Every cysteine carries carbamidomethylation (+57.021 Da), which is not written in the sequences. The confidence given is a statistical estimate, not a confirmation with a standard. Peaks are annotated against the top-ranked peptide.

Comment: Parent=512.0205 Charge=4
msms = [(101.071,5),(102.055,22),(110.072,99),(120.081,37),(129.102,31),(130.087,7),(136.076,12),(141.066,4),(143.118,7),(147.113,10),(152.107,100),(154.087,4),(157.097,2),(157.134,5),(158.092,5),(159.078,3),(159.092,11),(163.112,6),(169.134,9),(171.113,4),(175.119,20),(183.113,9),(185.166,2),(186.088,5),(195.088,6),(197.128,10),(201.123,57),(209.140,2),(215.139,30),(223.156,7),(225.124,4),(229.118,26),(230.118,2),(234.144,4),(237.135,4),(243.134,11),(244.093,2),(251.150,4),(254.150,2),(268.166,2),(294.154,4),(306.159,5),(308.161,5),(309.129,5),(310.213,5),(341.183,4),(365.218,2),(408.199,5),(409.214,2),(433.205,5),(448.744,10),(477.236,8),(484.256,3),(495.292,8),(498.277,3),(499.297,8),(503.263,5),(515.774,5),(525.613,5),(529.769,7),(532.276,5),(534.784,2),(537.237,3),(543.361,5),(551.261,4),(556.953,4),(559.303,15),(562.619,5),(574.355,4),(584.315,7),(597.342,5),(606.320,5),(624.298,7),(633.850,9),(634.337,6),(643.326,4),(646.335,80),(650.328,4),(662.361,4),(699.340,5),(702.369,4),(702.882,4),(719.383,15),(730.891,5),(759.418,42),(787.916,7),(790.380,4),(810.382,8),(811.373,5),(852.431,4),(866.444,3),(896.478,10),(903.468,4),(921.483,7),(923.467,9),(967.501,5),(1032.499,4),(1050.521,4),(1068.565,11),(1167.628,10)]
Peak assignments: 175.119 [y1 +R], 306.159 [y2 +M], 559.303 [y4 +GK[Crotonyl]], 646.335 [y5 +S], 759.418 [y6 +I], 896.478 [y7 +H], 448.744 [y7^2], 967.501 [y8 +A], 484.256 [y8^2], 1068.565 [y9 +T], 534.784 [y9^2], 1167.628 [y10 +V], 584.315 [y10^2], 633.850 [y11^2 +V], 730.891 [y13^2 +GH], 787.916 [y14^2 +N], 525.613 [y14^3], 852.431 [y15^2 +E], 606.320 [y16^3 +L], 229.118 [b2 +VE], 158.092 [y1-17], 243.134 [y3-17^2], 624.298 [b6-18], 201.123 [a2], 195.088 [int. GH], 209.140 [int. HV-28], 223.156 [int. HI-28], 237.135 [int. HV], 244.093 [int. EN], 251.150 [int. HI], 254.150 [int. GK[Crotonyl]], 294.154 [int. GHV], 309.129 [int. NGH], 341.183 [int. SGK[Crotonyl]], 408.199 [int. NGHV], 102.055 [Imm-E], 110.072 [Imm-H]
Call: VELENGHVVTAHISGK[Crotonyl]MR
P(correct): 99%
Next best: none in contention
Mods: crotonylation on K16
Molecular formula: C88H145N27O27S
Calculated mass: 2044.0524 Da
Mass error: +0.2 ppm
Bonds covered: 14 of 17
Measured neutral mass: 2044.053 Da

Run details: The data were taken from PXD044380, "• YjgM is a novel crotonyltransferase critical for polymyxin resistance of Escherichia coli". The sample was taken from Escherichia coli. Whole-cell protein digested with trypsin; crotonyl-lysine peptides enriched with anti-crotonyl resin; nanoLC on a 15 cm C18 column with a 40 min gradient; NSI Q Exactive Plus MS/MS. Sample conditions: material: whole-cell protein; genotype: wild type; extract: crotonyl-lysine peptide enrichment. Peptides were generated by digestion with trypsin. Method used for fragmentation: HCD.